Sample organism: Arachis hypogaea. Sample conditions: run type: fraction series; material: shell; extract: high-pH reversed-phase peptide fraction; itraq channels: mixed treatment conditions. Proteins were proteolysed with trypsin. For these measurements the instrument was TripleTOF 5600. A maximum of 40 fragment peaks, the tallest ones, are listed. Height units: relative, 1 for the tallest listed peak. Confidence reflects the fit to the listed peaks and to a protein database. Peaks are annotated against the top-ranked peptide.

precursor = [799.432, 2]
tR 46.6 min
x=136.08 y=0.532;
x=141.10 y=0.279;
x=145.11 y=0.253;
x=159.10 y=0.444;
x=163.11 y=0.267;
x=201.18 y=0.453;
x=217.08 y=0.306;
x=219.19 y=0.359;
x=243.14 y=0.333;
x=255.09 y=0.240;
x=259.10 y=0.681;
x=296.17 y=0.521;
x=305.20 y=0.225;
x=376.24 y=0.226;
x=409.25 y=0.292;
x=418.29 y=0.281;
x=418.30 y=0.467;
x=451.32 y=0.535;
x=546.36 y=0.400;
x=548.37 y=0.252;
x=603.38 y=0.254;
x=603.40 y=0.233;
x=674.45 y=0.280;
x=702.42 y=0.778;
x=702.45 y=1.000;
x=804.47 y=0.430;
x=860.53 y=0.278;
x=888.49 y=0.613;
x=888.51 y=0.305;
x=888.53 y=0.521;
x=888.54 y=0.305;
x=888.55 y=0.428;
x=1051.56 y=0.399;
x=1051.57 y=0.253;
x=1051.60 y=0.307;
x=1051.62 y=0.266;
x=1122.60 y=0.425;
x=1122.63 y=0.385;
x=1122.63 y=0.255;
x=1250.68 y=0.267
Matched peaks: 418.30 is b1 | 546.36 is b2 | 603.38 is b3 | 702.45 is b4 | 888.53 is b5 | 1051.60 is b6 | 1122.63 is b7 | 1250.68 is b8 | 217.08 is y2-H2O | 860.53 is a5 | 136.08 is Y immonium
Likeliest peptide: [iTRAQ8plex]-IQGVWYAQLES (99%)
Calculated monoisotopic mass: 1596.8455 Da | Intensity explained: 31% | Bond coverage: 8 of 10 | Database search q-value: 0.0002